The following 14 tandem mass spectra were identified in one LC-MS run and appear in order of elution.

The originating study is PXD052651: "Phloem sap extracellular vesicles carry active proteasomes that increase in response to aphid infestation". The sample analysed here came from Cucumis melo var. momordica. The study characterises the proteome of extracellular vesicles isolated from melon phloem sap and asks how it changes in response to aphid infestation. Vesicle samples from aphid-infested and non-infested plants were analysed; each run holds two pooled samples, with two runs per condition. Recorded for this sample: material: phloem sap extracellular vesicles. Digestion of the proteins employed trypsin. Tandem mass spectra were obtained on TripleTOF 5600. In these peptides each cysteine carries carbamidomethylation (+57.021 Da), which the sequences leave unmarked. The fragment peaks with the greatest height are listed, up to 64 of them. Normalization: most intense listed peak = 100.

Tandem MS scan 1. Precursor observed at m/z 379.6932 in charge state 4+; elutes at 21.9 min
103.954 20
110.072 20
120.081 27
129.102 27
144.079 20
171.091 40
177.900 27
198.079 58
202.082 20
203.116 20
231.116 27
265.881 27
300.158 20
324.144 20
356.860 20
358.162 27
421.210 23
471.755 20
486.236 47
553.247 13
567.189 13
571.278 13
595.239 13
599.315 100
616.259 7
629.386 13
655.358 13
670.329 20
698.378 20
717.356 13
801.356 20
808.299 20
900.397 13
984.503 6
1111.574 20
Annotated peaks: y4 at 486.236 | y5 at 599.315 | y5^2+ at 300.158 | y6 at 698.378 | y8^2+ at 471.755 | b2 at 202.082 | y1-18 at 129.102 | b7-17 at 801.356 | b8-17 at 900.397 | immonium H at 110.072
First choice: SNEDKIMVLDSHK
Assignment confidence: 90%
Error: +2.5 ppm | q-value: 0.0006 | Protein: Proteasome subunit beta (E5676_scaffold434G00590, A0A5D3D072) | Residues: 30-42

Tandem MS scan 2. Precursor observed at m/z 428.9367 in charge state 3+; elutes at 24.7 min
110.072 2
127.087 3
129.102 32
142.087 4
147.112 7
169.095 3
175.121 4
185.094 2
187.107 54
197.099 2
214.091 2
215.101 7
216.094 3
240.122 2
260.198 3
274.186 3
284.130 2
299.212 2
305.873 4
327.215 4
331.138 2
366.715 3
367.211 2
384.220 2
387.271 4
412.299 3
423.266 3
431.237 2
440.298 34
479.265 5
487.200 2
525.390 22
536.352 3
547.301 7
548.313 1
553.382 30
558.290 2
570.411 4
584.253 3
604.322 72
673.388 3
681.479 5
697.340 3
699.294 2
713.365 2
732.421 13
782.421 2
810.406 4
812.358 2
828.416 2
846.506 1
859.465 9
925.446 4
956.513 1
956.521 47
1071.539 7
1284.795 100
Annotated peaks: y1 at 175.121 | y2 at 274.186 | y3 at 387.271 | y4 at 547.301 | y5 at 604.322 | y6 at 732.421 | y6^2+ at 366.715 | b3 at 327.215 | b4 at 440.298 | b5 at 553.382 | b6 at 681.479 | b5-17 at 536.352 | a5 at 525.390 | precursor-17^3+ at 423.266 | precursor at 1284.795
First choice: RGLLIKGCLVR
Assignment confidence: 99%
Error: +1.8 ppm | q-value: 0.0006 | Protein: Dimeric phloem specific lectin PP2 (E5676_scaffold302G00020, A0A5D3CK31) | Residues: 207-217

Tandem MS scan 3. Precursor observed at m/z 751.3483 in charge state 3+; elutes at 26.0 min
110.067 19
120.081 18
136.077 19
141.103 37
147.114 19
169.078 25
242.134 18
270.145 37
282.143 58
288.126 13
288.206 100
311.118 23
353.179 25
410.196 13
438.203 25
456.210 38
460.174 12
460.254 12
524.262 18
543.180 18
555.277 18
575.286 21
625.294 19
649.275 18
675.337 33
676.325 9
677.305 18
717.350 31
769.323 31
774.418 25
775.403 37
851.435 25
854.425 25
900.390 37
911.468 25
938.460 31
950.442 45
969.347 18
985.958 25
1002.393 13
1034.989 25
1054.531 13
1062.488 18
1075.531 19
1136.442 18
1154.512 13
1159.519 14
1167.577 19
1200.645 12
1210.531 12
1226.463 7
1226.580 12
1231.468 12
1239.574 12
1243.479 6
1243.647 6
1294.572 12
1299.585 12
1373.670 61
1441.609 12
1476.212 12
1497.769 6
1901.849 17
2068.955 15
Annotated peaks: y2 at 288.206 | y4 at 460.254 | y6 at 675.337 | y7 at 774.418 | y8 at 911.468 | y11 at 1167.577 | y18^2+ at 950.442 | y19^2+ at 985.958 | b3 at 282.143 | b4 at 353.179 | y11-18^2+ at 575.286 | int. PAT at 270.145 | int. PATAD at 456.210 | int. PATADV at 555.277
First choice: (ac)-AAPATADVCDANAAHVTNGDLR
Assignment confidence: 90%
Error: -2.5 ppm | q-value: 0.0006 | Protein: 4-hydroxy-4-methyl-2-oxoglutarate aldolase (E5676_scaffold443G00240, A0A5D3D743) | Residues: 2-23

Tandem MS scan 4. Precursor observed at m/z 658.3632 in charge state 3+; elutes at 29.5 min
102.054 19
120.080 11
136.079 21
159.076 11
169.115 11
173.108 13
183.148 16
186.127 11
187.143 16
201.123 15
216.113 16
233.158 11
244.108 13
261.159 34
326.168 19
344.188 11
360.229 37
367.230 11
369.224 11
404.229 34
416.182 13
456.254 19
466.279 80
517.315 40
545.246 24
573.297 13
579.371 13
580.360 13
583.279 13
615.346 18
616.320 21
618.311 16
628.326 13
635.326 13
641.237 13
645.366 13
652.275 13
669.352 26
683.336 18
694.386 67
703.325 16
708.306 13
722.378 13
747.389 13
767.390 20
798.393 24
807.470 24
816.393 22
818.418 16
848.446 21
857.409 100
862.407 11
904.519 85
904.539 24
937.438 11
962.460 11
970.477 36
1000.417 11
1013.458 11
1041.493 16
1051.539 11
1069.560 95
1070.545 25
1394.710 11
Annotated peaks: y3 at 369.224 | y4 at 466.279 | y5 at 579.371 | y6 at 694.386 | y7 at 807.470 | y8 at 904.519 | b6 at 615.346 | b9 at 970.477 | b10 at 1069.560 | b13 at 1394.710 | b10-18 at 1051.539 | int. EVP at 326.168 | immonium E at 102.054
First choice: KVTTGQPEEVPIDIPPPR
Assignment confidence: 90%
Error: +2.4 ppm | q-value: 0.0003 | Protein: Ultraviolet-B receptor UVR8 (E5676_scaffold169G001790, A0A5D3BMS2) | Residues: 340-357

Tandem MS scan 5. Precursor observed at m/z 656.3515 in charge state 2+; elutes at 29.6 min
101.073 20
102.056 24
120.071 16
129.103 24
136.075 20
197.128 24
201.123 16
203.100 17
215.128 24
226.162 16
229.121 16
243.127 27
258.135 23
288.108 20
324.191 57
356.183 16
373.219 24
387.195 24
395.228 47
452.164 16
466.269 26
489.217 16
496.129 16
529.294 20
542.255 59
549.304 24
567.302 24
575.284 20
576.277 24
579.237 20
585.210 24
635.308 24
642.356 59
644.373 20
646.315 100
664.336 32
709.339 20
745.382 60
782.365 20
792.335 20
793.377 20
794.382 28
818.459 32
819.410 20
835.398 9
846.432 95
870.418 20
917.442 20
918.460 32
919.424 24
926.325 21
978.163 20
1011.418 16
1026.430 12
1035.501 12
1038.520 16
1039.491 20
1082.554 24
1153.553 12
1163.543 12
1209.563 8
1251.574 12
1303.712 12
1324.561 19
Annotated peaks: y3 at 373.219 | y6 at 646.315 | y7 at 745.382 | y8 at 846.432 | b3 at 324.191 | b4 at 395.228 | b5 at 466.269 | b6-18 at 549.304
First choice: (pyro)-QVIAATVASDPTR
Assignment confidence: 99%
Error: +4.1 ppm | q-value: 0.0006 | Protein: Ubiquitin thioesterase OTU (E5676_scaffold142G001140, A0A5D3DIA7) | Residues: 203-215

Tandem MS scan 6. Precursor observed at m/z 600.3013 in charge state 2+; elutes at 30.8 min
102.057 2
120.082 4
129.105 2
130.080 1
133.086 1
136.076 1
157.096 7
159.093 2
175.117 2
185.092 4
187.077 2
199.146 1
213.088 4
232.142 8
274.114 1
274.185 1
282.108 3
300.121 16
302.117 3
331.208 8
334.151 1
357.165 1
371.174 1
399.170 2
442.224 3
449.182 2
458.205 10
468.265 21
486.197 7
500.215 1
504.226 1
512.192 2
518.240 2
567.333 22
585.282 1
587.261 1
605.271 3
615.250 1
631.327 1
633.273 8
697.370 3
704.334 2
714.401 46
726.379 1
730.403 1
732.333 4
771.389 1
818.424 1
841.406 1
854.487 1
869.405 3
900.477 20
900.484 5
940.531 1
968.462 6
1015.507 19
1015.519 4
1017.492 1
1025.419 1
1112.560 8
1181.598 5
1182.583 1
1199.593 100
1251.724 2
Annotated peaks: y1 at 175.117 | y2 at 232.142 | y3 at 331.208 | y4 at 468.265 | y5 at 567.333 | y6 at 714.401 | y7 at 900.484 | y8 at 1015.507 | y9 at 1112.560 | b2 at 185.092 | b3 at 300.121 | b4 at 486.197 | b5 at 633.273 | b6 at 732.333 | b7 at 869.405 | b8 at 968.462 | y6-17 at 697.370 | y7-17^2+ at 442.224 | b3-18 at 282.108 | b5-18 at 615.250 | a2 at 157.096 | a4 at 458.205 | a5 at 605.271 | a6 at 704.334 | precursor at 1199.593 | int. PD at 213.088 | int. DWF at 449.182 | immonium F at 120.082 | immonium W at 159.093
First choice: SPDWFVHVGR
Assignment confidence: 99%
Error: -0.2 ppm | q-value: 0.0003 | Protein: mannosyl-glycoprotein endo-beta-N-acetylglucosaminidase (E5676_scaffold529G00270, A0A5A7SX49) | Residues: 494-503

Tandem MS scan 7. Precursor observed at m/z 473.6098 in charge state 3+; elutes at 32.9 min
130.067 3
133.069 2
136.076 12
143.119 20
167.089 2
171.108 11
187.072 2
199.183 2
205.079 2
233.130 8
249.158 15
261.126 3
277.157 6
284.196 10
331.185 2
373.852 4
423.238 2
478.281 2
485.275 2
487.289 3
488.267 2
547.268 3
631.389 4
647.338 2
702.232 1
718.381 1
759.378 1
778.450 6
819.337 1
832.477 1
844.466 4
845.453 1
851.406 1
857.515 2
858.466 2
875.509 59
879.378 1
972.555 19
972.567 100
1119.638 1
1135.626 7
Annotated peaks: y5 at 631.389 | y6 at 778.450 | y7 at 875.509 | y8 at 972.567 | y9 at 1135.626 | b3 at 284.196 | a2 at 143.119 | int. YP-28 at 233.130 | int. IY-28 at 249.158 | int. YP at 261.126 | int. IY at 277.157 | int. LIYP at 487.289 | immonium Y at 136.076
First choice: GLIYPPFTNIRK
Assignment confidence: 90%
Error: -0.4 ppm | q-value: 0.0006

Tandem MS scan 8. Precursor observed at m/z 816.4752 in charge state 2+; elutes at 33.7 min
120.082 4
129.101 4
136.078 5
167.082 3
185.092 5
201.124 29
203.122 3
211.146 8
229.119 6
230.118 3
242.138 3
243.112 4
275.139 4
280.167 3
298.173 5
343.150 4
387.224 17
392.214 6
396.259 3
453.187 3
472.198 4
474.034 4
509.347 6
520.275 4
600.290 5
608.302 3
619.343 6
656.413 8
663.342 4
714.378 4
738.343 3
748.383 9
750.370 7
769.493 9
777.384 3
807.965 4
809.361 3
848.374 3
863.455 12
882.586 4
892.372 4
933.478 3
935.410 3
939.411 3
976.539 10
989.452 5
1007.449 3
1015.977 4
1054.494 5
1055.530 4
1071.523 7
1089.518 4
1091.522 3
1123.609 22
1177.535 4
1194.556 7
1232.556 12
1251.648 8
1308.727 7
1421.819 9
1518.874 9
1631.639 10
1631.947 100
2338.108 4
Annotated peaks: y7 at 663.342 | y8 at 750.370 | y9 at 863.455 | y10 at 976.539 | y11 at 1123.609 | y13 at 1308.727 | y14 at 1421.819 | y15 at 1518.874 | b2 at 211.146 | b5 at 509.347 | b6 at 656.413 | b7 at 769.493 | b8 at 882.586 | precursor-17^2+ at 807.965 | precursor at 1631.947 | int. PLGK at 396.259 | immonium F at 120.082
First choice: IPLGKFIISGSVTSGR
Assignment confidence: 99%
Error: -2.9 ppm | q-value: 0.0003 | Protein: 17 kDa phloem lectin Lec17-3 (E5676_scaffold313G00610, A0A5A7TVN7) | Residues: 60-75

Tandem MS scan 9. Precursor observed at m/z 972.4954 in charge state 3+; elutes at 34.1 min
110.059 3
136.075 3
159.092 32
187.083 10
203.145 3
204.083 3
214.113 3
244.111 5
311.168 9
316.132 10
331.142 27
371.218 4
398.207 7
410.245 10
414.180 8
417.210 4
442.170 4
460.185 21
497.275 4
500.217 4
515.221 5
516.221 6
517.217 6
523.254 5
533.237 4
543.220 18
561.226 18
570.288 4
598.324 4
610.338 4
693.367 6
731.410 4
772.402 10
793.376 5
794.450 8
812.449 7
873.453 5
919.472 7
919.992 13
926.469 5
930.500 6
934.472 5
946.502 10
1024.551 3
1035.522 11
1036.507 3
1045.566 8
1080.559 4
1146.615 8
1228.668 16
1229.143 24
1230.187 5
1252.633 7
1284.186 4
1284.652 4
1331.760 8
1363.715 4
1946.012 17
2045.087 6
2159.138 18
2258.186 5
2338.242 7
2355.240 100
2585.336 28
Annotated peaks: y6 at 731.410 | y8 at 946.502 | y9 at 1045.566 | y10 at 1146.615 | y14^2+ at 772.402 | y16^2+ at 873.453 | y18 at 1946.012 | y19 at 2045.087 | y20 at 2159.138 | y21 at 2258.186 | y22 at 2355.240 | y23^2+ at 1228.668 | y24 at 2585.336 | b3 at 331.142 | b4 at 460.185 | b5 at 561.226 | y22-17 at 2338.242 | y24-18^2+ at 1284.186 | y24-17^2+ at 1284.652 | b4-18 at 442.170 | b5-18 at 543.220 | a5 at 533.237 | int. WE at 316.132 | int. PDGK at 398.207 | int. PVNVS at 497.275 | int. PDGKTV at 598.324 | immonium W at 159.092
First choice: SGWETPVNVSLTTPDGKTVTNQVSLER
Assignment confidence: 99%
Error: -1.0 ppm | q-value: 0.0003 | Protein: Dimeric phloem specific lectin PP2 (E5676_scaffold302G00020, A0A5D3CK31) | Residues: 141-167

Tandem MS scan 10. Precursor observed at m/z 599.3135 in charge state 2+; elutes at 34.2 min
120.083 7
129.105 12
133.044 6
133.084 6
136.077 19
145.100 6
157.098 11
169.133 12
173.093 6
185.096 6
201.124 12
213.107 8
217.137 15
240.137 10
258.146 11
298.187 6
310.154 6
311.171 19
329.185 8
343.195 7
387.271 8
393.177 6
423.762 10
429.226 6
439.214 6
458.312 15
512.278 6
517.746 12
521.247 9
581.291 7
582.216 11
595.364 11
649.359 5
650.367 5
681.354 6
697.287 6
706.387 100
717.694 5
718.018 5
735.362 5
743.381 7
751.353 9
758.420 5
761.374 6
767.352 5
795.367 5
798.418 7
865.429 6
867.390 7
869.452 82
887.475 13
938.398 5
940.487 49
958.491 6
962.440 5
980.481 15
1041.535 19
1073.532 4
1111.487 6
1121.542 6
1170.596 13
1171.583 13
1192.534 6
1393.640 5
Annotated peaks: y3 at 387.271 | y5 at 649.359 | y6 at 706.387 | y7 at 869.452 | y8 at 940.487 | y9 at 1041.535 | b2 at 157.098 | b3 at 258.146 | b4 at 329.185 | b3-18 at 240.137 | b4-18 at 311.171 | int. TA at 173.093 | int. VT at 201.124 | int. TAYG at 393.177 | immonium F at 120.083 | immonium Y at 136.077
First choice: GVTAYGFDLVR
Assignment confidence: 99%
Error: -5.4 ppm | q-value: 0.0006 | Protein: 5-methyltetrahydropteroyltriglutamate--homocysteine S-methyltransferase (E5676_scaffold257G00590, A0A5D3D5D6) | Residues: 260-270

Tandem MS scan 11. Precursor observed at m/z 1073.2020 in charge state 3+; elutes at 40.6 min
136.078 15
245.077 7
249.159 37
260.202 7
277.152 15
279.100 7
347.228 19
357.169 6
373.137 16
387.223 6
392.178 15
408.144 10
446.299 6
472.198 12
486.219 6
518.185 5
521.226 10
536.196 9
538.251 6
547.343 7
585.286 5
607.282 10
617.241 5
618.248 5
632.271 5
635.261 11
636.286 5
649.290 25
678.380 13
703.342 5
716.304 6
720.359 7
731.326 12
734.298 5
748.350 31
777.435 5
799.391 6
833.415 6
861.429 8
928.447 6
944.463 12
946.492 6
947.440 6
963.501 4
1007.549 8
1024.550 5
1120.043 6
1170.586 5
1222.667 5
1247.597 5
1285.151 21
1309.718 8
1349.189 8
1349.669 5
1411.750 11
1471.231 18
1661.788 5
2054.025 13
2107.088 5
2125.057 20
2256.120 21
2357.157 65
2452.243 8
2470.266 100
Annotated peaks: y2 at 260.202 | y3 at 347.228 | y4 at 446.299 | y5 at 547.343 | y6 at 678.380 | y9 at 1007.549 | y11 at 1222.667 | y12 at 1309.718 | y19 at 2054.025 | y20 at 2125.057 | y21 at 2256.120 | y22 at 2357.157 | y23 at 2470.266 | y24^2+ at 1285.151 | y25^2+ at 1349.189 | y27^2+ at 1471.231 | b2 at 277.152 | b3 at 392.178 | b4 at 521.226 | b5 at 649.290 | b6 at 748.350 | b7 at 861.429 | y20-18 at 2107.088 | y21-17^2+ at 1120.043 | y22-17^2+ at 1170.586 | y23-18 at 2452.243 | b6-17 at 731.326 | b8-18 at 944.463 | b11-18 at 1247.597 | a2 at 249.159 | a6 at 720.359 | int. DE at 245.077 | int. YD at 279.100 | int. DEQ at 373.137 | int. YDEQ at 536.196 | immonium Y at 136.078
First choice: IYDEQVLTMATEEAVNTSSKETVMTVSLK
Assignment confidence: 99%
Error: +1.9 ppm | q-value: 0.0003 | Protein: Agglutinin domain-containing protein (E5676_scaffold266G001170, A0A5A7TF97) | Residues: 309-337

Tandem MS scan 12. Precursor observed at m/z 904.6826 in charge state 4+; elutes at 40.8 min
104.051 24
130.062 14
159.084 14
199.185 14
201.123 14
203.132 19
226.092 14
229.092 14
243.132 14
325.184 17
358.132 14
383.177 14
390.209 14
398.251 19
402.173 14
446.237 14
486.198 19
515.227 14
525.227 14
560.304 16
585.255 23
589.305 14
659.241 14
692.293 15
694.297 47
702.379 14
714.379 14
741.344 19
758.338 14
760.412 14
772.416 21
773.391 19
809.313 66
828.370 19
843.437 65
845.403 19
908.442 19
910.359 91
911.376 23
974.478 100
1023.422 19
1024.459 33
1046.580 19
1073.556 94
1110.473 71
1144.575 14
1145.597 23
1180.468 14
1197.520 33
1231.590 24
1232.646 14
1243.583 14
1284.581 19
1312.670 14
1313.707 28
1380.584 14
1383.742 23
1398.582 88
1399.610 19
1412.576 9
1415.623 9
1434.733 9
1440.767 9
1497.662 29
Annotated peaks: y3 at 390.209 | y6 at 694.297 | y7 at 809.313 | y8 at 910.359 | y10 at 1110.473 | y11 at 1197.520 | y13 at 1398.582 | y14 at 1497.662 | b7 at 772.416 | b8 at 843.437 | b9 at 974.478 | b10 at 1073.556 | b11 at 1144.575 | y11-17 at 1180.468 | y13-18 at 1380.584 | int. LS at 201.123 | int. NN at 229.092 | int. NAFL at 446.237 | immonium M at 104.051
First choice: HPPQQLAAMVASQNNAFLSIVNSSSLTDSGCNTR
Assignment confidence: 90%
Error: -5.3 ppm | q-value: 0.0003 | Protein: T4.5 (E5676_scaffold106G001120, A0A5D3CLI6) | Residues: 322-355

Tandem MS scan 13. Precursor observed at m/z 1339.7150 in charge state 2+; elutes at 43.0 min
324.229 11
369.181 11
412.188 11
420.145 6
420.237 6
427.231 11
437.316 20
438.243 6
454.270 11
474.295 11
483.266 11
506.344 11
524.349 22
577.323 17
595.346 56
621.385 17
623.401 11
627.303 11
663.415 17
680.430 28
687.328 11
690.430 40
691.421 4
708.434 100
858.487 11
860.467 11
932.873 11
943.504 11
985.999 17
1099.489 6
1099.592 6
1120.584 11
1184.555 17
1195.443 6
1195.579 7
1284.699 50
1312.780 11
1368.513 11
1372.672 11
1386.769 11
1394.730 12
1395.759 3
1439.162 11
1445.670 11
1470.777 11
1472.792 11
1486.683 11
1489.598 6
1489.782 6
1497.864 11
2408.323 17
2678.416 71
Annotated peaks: y4 at 474.295 | y8 at 858.487 | y12 at 1284.699 | y14 at 1472.792 | y19^2+ at 985.999 | b4 at 369.181 | b6 at 595.346 | b7 at 708.434 | b14 at 1394.730 | b6-18 at 577.323 | b7-18 at 690.430 | precursor at 2678.416 | int. PLL at 324.229 | int. PAQD at 412.188 | int. PLLL at 437.316 | int. PLSEAE at 627.303
First choice: SPSPLLLPAQDSSTPLSEAEAIDLVK
Assignment confidence: 90%
Error: +3.5 ppm | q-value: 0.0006 | Protein: Proteasome subunit beta (E5676_scaffold434G003970, A0A5D3D235) | Residues: 161-186

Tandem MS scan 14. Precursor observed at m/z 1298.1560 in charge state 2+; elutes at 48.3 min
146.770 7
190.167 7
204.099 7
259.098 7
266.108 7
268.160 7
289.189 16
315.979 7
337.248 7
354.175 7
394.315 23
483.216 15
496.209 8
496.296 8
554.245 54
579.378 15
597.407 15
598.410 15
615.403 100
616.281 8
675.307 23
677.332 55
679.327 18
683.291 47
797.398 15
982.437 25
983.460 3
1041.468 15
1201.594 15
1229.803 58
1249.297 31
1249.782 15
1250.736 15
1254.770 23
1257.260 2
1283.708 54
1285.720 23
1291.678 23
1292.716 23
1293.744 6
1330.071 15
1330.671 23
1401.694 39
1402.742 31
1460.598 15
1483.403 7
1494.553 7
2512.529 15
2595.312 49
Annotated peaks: y3 at 289.189 | y13 at 1330.671 | y14 at 1401.694 | b4 at 483.216 | b5 at 554.245 | b6 at 683.291 | b9 at 982.437 | precursor at 2595.312
First choice: (pyro)-QLEEAEIDALVAEIEAEKAAAEAAK
Assignment confidence: 90%
Error: +0.4 ppm | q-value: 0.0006 | Protein: Proteasome subunit alpha type (E5676_scaffold255G001160, A0A5A7SKK4) | Residues: 218-242